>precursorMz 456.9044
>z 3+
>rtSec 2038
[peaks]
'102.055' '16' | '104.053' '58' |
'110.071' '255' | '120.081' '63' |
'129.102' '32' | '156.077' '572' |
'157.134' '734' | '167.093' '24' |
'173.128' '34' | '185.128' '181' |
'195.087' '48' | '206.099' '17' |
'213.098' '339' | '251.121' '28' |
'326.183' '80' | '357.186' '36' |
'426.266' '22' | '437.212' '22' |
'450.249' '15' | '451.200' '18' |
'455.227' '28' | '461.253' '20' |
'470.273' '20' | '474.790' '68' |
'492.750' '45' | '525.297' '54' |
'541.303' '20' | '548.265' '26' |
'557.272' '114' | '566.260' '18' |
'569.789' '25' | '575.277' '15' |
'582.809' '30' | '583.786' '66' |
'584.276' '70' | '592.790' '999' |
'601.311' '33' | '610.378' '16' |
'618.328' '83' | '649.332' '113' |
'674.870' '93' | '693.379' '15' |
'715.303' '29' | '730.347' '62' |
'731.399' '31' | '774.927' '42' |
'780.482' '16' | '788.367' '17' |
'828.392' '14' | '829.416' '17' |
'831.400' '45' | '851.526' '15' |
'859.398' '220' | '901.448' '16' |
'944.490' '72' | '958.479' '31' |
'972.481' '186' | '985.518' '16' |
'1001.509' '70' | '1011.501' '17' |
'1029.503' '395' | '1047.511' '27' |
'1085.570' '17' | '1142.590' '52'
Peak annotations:
102.055	Imm-E
104.053	Imm-M
110.071	Imm-H
156.077	y1
157.134	a2
185.128	b2
195.087	y2-H2O
213.098	y2
326.183	y3
357.186	AER internal
437.212	y4-H2O
455.227	y4
470.273	LAER internal
492.750	y8++
548.265	y9-H2O++
557.272	y9++
566.260	y5-H2O
583.786	y10-H2O++
592.790	y10++
649.332	y11++
715.303	y6
828.392	y7
Peptide call: ALAERIMEELGH
Probability correct: 0.99
Runners-up: none close
Mods: none
Elemental formula: C58H97N17O19S
Calculated mass: 1367.6867 Da
Error: +3.4 ppm
Intensity explained: 64%
Protein: tRNA dimethylallyltransferase (miaA, B2UPK2)
Organism: Akkermansia muciniphila
Neutral mass: 1367.691 Da
Order not shown by the fragments: M7-E8

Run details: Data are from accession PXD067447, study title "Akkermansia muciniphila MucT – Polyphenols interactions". The specimen is from Akkermansia muciniphila ATCC BAA-835. Recorded for this sample: strain: MucT (ATCC BAA-835); material: cells; medium: basal medium; treatment: vehicle control; time: 21 h. Proteins were cut into peptides with trypsin. Mass spectrometer Orbitrap Exploris 480, fragmentation HCD.